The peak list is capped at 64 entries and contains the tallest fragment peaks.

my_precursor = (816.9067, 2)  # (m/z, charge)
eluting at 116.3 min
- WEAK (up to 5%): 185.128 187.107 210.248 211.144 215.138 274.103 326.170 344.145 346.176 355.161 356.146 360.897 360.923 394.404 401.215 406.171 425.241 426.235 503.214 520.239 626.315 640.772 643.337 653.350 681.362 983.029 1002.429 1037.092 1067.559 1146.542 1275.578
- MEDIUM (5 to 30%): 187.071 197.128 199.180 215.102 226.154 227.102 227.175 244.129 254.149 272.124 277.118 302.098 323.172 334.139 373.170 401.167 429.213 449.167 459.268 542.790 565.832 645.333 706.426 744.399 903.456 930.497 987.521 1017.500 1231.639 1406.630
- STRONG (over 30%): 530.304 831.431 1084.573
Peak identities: {"459.268": "y5", "530.304": "y6 +A", "645.333": "y7 +D", "744.399": "y8 +V", "831.431": "y9 +S", "930.497": "y10 +V", "987.521": "y11 +G", "1084.573": "y12 +P", "542.790": "y12++", "1231.639": "y13 +F", "215.102": "b2 +VD", "272.124": "b3 +G", "401.167": "b4 +E", "187.107": "a2", "244.129": "a3", "373.170": "a4", "187.071": "int(GE)", "254.149": "int(PGV)", "277.118": "int(EF)", "302.098": "int(DGE)", "334.139": "int(GEF)", "401.215": "int(FPGV)", "449.167": "int(DGEF)"}
Proposed peptide: VDGEFPGVSVDAGGGLR selected as M+1
Confidence: strong, 90%
Competing matches: n/a
PTMs: none
Calculated mass: 1630.7951 Da
Precursor neutral mass: 1631.799 Da (M+1 peak)
Residues whose order the peaks leave open: V1-D2, G13-R17

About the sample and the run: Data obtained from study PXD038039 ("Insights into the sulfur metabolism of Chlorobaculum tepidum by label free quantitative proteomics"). Source organism: Chlorobaculum tepidum TLS. Conditions of this sample: material: whole cell lysate; time: 20 hours post incubation. Proteins were subjected to digestion with trypsin. Method used for fragmentation: HCD.